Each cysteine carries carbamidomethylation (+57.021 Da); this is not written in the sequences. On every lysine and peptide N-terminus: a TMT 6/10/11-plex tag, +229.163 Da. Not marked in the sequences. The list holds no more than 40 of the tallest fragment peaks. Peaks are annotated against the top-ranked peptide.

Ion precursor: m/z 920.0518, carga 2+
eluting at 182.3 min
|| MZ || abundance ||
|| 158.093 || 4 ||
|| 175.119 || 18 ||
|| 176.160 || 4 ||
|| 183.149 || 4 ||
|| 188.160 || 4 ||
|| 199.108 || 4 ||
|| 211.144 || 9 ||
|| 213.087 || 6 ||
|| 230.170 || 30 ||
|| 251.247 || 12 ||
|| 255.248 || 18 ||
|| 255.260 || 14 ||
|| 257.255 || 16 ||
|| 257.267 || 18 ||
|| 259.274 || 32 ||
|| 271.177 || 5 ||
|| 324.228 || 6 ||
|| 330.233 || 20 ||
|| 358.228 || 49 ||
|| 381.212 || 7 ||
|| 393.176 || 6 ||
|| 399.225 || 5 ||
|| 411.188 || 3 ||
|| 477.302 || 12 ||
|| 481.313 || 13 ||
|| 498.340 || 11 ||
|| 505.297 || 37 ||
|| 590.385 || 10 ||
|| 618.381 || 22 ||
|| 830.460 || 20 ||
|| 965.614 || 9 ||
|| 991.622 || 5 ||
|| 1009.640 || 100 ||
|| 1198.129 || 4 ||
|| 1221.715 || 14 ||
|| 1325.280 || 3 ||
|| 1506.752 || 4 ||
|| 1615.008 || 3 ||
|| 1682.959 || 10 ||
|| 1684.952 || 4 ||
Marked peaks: 1009.640 = y9, 358.228 = b1, 505.297 = b2, 230.170 = cleaved tag, 618.381 = b3, 330.233 = a1, 830.460 = b5, 175.119 = y1, 1221.715 = y11, 481.313 = y4-NH3, 477.302 = a2, 498.340 = y4, 590.385 = a3, 211.144 = int(LP), 213.087 = int(PD), 324.228 = int(LPL), 399.225 = int(PTIS), 991.622 = y9-H2O, 271.177 = y2-NH3, 183.149 = int(LP-CO), 199.108 = int(PT), 158.093 = y1-NH3, 411.188 = int(PDPT)
Likeliest peptide: QFLPDPTISLPLIR (prob. 90%)
Elemental formula: C84[13C]4H144N19[15N]O22 | Theoretical neutral mass: 1838.0869 Da | Explained intensity: 71% | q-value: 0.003

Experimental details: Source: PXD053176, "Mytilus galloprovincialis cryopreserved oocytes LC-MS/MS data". The sample under study is from Mytilus galloprovincialis. Sample conditions: material: oocytes; multiplexed conditions: seawater control, DMSO 1.5 M, ethylene glycol 1.5 M, each cryoprotectant with flash freezing or monitored slow freezing; fraction: 8. The sample was digested using trypsin. Data were collected on LTQ Orbitrap Elite.